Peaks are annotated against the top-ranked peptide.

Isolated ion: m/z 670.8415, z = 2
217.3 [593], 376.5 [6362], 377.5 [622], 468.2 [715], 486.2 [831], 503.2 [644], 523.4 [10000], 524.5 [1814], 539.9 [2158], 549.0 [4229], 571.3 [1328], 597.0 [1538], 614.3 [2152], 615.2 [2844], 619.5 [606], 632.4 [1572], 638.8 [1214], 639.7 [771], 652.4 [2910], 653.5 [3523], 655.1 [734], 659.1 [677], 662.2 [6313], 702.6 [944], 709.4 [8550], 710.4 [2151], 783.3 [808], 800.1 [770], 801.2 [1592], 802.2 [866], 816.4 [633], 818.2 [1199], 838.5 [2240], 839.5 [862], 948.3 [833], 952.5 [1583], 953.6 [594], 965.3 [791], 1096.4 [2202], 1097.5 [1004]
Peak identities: 376.5 y1 +K[+229.1629] | 523.4 y2 +F | 652.4 y3 +E | 709.4 y4 +G | 838.5 y5 +E | 952.5 y6 +N | 1096.4 y8 +GS | 549.0 y8(2+) | 503.2 b5 | 632.4 b6 +E | 818.2 b8 +GE | 965.3 b9 +F | 539.9 y8-H2O(2+) | 486.2 b5-NH3 | 615.2 b6-NH3 | 801.2 b8-NH3 | 948.3 b9-NH3 | 217.3 a2 | 614.3 b6-H2O or y9(2+) | 662.2 prec-H2O(2+) | 377.5 y1 isotope | 524.5 y2 isotope | 710.4 y4 isotope | 802.2 b8-NH3 isotope | 839.5 y5 isotope | 953.6 y6 isotope | 1097.5 y8 isotope
Best hit: LMGSNEGEFK[+229.1629]
Reliability: 0.99
Alternatives: nothing close
Chemical formula: C55[13C]4H94N13[15N]O19S
Theoretical neutral mass: 1339.6645 Da
Error: +2.9 ppm
Backbone bonds with an ion: 7 of 9
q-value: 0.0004
Protein match: Collagen alpha-1(III) chain (Col3a1, P08121)
Residues: 1390-1399
Protein's organism: Mus musculus
Order taken from the database: L1-M2, G3-S4

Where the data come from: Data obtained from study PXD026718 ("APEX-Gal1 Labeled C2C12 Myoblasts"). Species of origin: Mus musculus. For digestion, trypsin was used. Spectra were acquired by CID fragmentation; the instrument was Orbitrap Fusion. Fragment m/z values are accurate only to about 0.5.